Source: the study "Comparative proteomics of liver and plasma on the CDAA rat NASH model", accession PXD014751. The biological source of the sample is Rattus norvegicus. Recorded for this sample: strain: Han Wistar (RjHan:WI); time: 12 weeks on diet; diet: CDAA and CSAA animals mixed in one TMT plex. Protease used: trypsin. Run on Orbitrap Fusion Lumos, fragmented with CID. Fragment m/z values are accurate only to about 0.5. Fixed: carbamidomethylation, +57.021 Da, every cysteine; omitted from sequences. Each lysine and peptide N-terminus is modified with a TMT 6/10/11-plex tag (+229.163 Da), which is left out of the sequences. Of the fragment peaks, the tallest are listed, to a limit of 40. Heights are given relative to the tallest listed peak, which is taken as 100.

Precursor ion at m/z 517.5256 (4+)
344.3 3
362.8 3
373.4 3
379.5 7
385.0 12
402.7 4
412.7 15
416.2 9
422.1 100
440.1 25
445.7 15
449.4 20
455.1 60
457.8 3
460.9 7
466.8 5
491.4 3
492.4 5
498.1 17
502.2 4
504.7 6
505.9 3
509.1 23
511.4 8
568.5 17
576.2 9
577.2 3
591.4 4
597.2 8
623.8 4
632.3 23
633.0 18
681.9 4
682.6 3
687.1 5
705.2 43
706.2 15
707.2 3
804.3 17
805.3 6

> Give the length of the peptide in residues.
It contains 13 residues.

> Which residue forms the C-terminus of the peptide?
Y (tyrosine).

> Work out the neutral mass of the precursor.
2066.073 Da, which is the difference m/z − 1.00728 multiplied by 4.

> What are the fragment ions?
416.2 -> y3 +HPY | 576.2 -> y4 +C | 705.2 -> y5 +E | 804.3 -> y6 +V | 402.7 -> y6 2+ | 466.8 -> y7 2+ +Q | 568.5 -> b6 2+ | 632.3 -> b7 2+ +Q | 422.1 -> b7 3+ | 681.9 -> b8 2+ +V | 455.1 -> b8 3+ | 498.1 -> b9 3+ +E | 577.2 -> y4 isotope | 706.2 -> y5 isotope | 805.3 -> y6 isotope

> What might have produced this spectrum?
HKPVTNQVECHPY
Confidence in the match: 99%
Runners-up: -

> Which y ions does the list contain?
y3, y4, y5, y6 and y7.